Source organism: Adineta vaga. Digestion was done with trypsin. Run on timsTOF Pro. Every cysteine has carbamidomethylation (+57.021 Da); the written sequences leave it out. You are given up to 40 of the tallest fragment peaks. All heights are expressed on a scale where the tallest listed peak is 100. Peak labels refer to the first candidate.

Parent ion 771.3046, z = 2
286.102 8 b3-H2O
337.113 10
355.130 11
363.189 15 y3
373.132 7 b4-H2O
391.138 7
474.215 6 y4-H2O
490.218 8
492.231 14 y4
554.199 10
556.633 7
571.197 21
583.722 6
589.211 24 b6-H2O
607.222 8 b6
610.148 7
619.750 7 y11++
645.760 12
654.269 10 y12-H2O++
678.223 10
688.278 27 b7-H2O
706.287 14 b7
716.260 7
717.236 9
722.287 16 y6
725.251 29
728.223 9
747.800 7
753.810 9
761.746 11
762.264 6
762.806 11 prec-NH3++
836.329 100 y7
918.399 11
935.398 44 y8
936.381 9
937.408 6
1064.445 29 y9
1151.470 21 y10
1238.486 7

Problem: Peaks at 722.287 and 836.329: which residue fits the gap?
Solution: The match is asparagine (N): gap 114.042, residue mass 114.043.

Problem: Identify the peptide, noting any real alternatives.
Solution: ESSSSEVNDDESEK
Confidence: almost certain

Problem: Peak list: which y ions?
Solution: y3, y4, y6, y7, y8, y9, y10 and y11.